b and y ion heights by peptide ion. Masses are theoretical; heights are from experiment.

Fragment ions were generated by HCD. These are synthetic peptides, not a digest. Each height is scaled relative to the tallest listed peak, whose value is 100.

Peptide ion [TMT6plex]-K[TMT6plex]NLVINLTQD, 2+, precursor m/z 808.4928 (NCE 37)
#1 {134.045, 4%} (y_1+)
#2 {262.103, 11%} (y_2+)
#3 {363.151, 6%} (y_3+)
#4 {513.857, 52%} (b_5++)
#5 {570.879, 100%} (b_6++)
#6 {587.428, 8%} (b_1+)
#7 {627.421, 13%} (b_7++)
#8 {677.945, 4%} (b_8++)
#9 {701.471, 10%} (b_2+)
#10 {814.555, 15%} (b_3+)
#11 {913.624, 17%} (b_4+)
#12 {1026.708, 6%} (b_5+)
#13 {1140.750, 11%} (b_6+)
#14 {1253.835, 1%} (b_7+)

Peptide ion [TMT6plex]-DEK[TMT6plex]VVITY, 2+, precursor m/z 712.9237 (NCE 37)
#1 {182.081, 6%} (y_1+)
#2 {283.129, 9%} (y_2+)
#3 {345.197, 15%} (b_1+)
#4 {465.787, 61%} (b_4++)
#5 {474.240, 10%} (b_2+)
#6 {515.321, 100%} (b_5++)
#7 {571.863, 40%} (b_6++)
#8 {622.387, 12%} (b_7++)
#9 {831.498, 6%} (b_3+)
#10 {930.566, 8%} (b_4+)
#11 {951.608, 2%} (y_6+)
#12 {1029.635, 7%} (b_5+)
#13 {1080.650, 2%} (y_7+)
#14 {1142.719, 2%} (b_6+)

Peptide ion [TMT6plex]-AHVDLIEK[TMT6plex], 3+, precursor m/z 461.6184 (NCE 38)
#1 {219.637, 11%} (b_2++)
#2 {269.171, 4%} (b_3++)
#3 {301.207, 10%} (b_1+)
#4 {326.684, 100%} (b_4++)
#5 {376.276, 20%} (y_1+)
#6 {383.226, 5%} (b_5++)
#7 {438.266, 36%} (b_2+)
#8 {505.318, 39%} (y_2+)
#9 {537.335, 3%} (b_3+)
#10 {618.402, 12%} (y_3+)
#11 {652.362, 18%} (b_4+)
#12 {731.486, 3%} (y_4+)
#13 {765.446, 3%} (b_5+)
#14 {846.513, 2%} (y_5+)

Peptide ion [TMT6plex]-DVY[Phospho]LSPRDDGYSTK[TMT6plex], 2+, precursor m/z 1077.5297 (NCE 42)
#1 {345.197, 100%} (b_1+)
#2 {376.276, 43%} (y_1+)
#3 {444.266, 54%} (b_2+)
#4 {477.323, 18%} (y_2+)
#5 {564.355, 24%} (y_3+)
#6 {628.300, 3%} (b_8++)
#7 {634.328, 9%} (y_9++)
#8 {687.295, 35%} (b_3+)
#9 {727.419, 7%} (y_4+)
#10 {784.440, 41%} (y_5+)
#11 {800.379, 13%} (b_4+)
#12 {887.411, 8%} (b_5+)
#13 {899.467, 13%} (y_6+)
#14 {905.435, 7%} (y_13++)
#15 {1014.494, 8%} (y_7+)
#16 {1140.565, 3%} (b_7+)
#17 {1255.592, 5%} (b_8+)
#18 {1267.648, 5%} (y_9+)
#19 {1370.619, 9%} (b_9+)

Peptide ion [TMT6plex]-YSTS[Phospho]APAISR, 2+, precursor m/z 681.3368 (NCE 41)
#1 {175.119, 100%} (y_1+)
#2 {262.151, 12%} (y_2+)
#3 {375.235, 5%} (y_3+)
#4 {393.234, 23%} (b_1+)
#5 {446.272, 3%} (y_4+)
#6 {480.266, 15%} (b_2+)
#7 {543.325, 19%} (y_5+)
#8 {581.313, 6%} (b_3+)
#9 {614.362, 10%} (y_6+)

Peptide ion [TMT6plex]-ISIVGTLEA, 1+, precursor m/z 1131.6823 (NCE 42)
#1 {343.254, 45%} (b_1+)
#2 {430.286, 100%} (b_2+)
#3 {543.370, 28%} (b_3+)
#4 {642.439, 10%} (b_4+)
#5 {699.460, 12%} (b_5+)
#6 {800.508, 2%} (b_6+)

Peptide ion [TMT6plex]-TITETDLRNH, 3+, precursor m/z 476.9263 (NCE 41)
#1 {156.077, 69%} (y_1+)
#2 {270.120, 13%} (y_2+)
#3 {270.156, 21%} (y_4++)
#4 {327.670, 3%} (y_5++)
#5 {331.218, 100%} (b_1+)
#6 {444.302, 87%} (b_2+)
#7 {539.305, 60%} (y_4+)
#8 {545.350, 46%} (b_3+)
#9 {580.330, 6%} (b_8++)
#10 {654.332, 21%} (y_5+)
#11 {674.392, 25%} (b_4+)
#12 {755.379, 17%} (y_6+)
#13 {775.440, 3%} (b_5+)
#14 {884.422, 8%} (y_7+)
#15 {890.467, 21%} (b_6+)
#16 {985.470, 7%} (y_8+)
#17 {1003.551, 2%} (b_7+)

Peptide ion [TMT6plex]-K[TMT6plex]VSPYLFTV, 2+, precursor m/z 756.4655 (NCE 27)
#1 {219.134, 10%} (y_2+)
#2 {366.202, 4%} (y_3+)
#3 {517.326, 17%} (b_5++)
#4 {573.868, 69%} (b_6++)
#5 {587.428, 2%} (b_1+)
#6 {647.402, 100%} (b_7++)
#7 {686.497, 3%} (b_2+)
#8 {697.926, 77%} (b_8++)
#9 {739.403, 3%} (y_6+)
#10 {773.529, 6%} (b_3+)
#11 {826.435, 1%} (y_7+)
#12 {1033.645, 3%} (b_5+)
#13 {1146.729, 7%} (b_6+)
#14 {1293.797, 4%} (b_7+)

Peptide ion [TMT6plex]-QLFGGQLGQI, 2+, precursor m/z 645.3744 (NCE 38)
#1 {132.102, 4%} (y_1+)
#2 {260.160, 4%} (y_2+)
#3 {317.182, 3%} (y_3+)
#4 {358.229, 24%} (b_1+)
#5 {471.313, 36%} (b_2+)
#6 {618.381, 42%} (b_3+)
#7 {675.403, 23%} (b_4+)
#8 {732.424, 28%} (b_5+)
#9 {860.483, 100%} (b_6+)
#10 {973.567, 14%} (b_7+)
#11 {1030.588, 13%} (b_8+)
#12 {1158.647, 2%} (b_9+)

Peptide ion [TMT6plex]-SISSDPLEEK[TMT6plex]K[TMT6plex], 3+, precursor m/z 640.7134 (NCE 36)
#1 {317.202, 6%} (b_1+)
#2 {367.270, 4%} (y_2++)
#3 {376.276, 5%} (y_1+)
#4 {430.286, 4%} (b_2+)
#5 {431.792, 8%} (y_3++)
#6 {496.313, 4%} (y_4++)
#7 {517.318, 3%} (b_3+)
#8 {552.855, 1%} (y_5++)
#9 {601.381, 100%} (y_6++)
#10 {604.350, 2%} (b_4+)
#11 {658.895, 2%} (y_7++)
#12 {702.411, 2%} (y_8++)
#13 {719.377, 49%} (b_5+)
#14 {733.534, 2%} (y_2+)
#15 {745.927, 6%} (y_9++)
#16 {772.932, 3%} (b_10++)
#17 {802.469, 4%} (y_10++)
#18 {862.576, 2%} (y_3+)
#19 {929.514, 1%} (b_7+)
#20 {991.619, 2%} (y_4+)
#21 {1058.557, 2%} (b_8+)
#22 {1187.599, 1%} (b_9+)
#23 {1201.756, 2%} (y_6+)

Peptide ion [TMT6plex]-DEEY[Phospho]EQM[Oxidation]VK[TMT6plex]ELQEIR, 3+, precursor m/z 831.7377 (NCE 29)
#1 {175.119, 52%} (y_1+)
#2 {288.203, 100%} (y_2+)
#3 {345.197, 40%} (b_1+)
#4 {417.246, 8%} (y_3+)
#5 {474.240, 16%} (b_2+)
#6 {545.304, 6%} (y_4+)
#7 {572.848, 14%} (y_7++)
#8 {603.282, 17%} (b_3+)
#9 {622.382, 12%} (y_8++)
#10 {658.388, 16%} (y_5+)
#11 {695.900, 5%} (y_9++)
#12 {759.929, 9%} (y_10++)
#13 {824.451, 4%} (y_11++)
#14 {846.312, 7%} (b_4+)
#15 {853.891, 6%} (b_9++)
#16 {918.412, 6%} (b_10++)
#17 {974.954, 8%} (b_11++)
#18 {975.355, 6%} (b_5+)
#19 {1103.505, 14%} (b_13++)
#20 {1160.047, 5%} (b_14++)

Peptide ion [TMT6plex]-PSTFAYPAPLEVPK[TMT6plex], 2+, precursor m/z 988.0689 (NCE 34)
#1 {376.276, 9%} (y_1+)
#2 {414.255, 6%} (b_2+)
#3 {473.328, 100%} (y_2+)
#4 {515.303, 10%} (b_3+)
#5 {572.397, 12%} (y_3+)
#6 {662.371, 16%} (b_4+)
#7 {701.440, 4%} (y_4+)
#8 {733.408, 34%} (b_5+)
#9 {896.472, 32%} (b_6+)
#10 {911.576, 9%} (y_6+)
#11 {982.613, 1%} (y_7+)
#12 {993.524, 2%} (b_7+)
#13 {1064.561, 10%} (b_8+)
#14 {1079.666, 11%} (y_8+)
#15 {1242.729, 2%} (y_9+)
#16 {1403.741, 3%} (b_11+)
#17 {1502.809, 2%} (b_12+)

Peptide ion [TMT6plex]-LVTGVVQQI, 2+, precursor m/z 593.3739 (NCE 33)
#1 {132.102, 3%} (y_1+)
#2 {260.160, 14%} (y_2+)
#3 {343.254, 6%} (b_1+)
#4 {388.219, 3%} (y_3+)
#5 {442.323, 9%} (b_2+)
#6 {487.287, 1%} (y_4+)
#7 {543.370, 6%} (b_3+)
#8 {600.392, 31%} (b_4+)
#9 {699.460, 100%} (b_5+)
#10 {798.529, 64%} (b_6+)
#11 {926.587, 29%} (b_7+)
#12 {1054.646, 2%} (b_8+)

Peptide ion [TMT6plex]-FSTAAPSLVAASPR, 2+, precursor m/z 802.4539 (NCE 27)
#1 {175.119, 9%} (y_1+)
#2 {272.172, 22%} (y_2+)
#3 {359.204, 12%} (y_3+)
#4 {377.239, 100%} (b_1+)
#5 {430.241, 7%} (y_4+)
#6 {464.271, 44%} (b_2+)
#7 {501.278, 14%} (y_5+)
#8 {565.318, 39%} (b_3+)
#9 {600.346, 6%} (y_6+)
#10 {636.355, 55%} (b_4+)
#11 {707.393, 91%} (b_5+)
#12 {713.430, 2%} (y_7+)
#13 {891.477, 5%} (b_7+)
#14 {897.515, 55%} (y_9+)
#15 {968.552, 22%} (y_10+)
#16 {1004.561, 7%} (b_8+)
#17 {1039.589, 18%} (y_11+)
#18 {1103.630, 9%} (b_9+)
#19 {1140.637, 12%} (y_12+)
#20 {1174.667, 6%} (b_10+)
#21 {1227.669, 30%} (y_13+)
#22 {1332.736, 6%} (b_12+)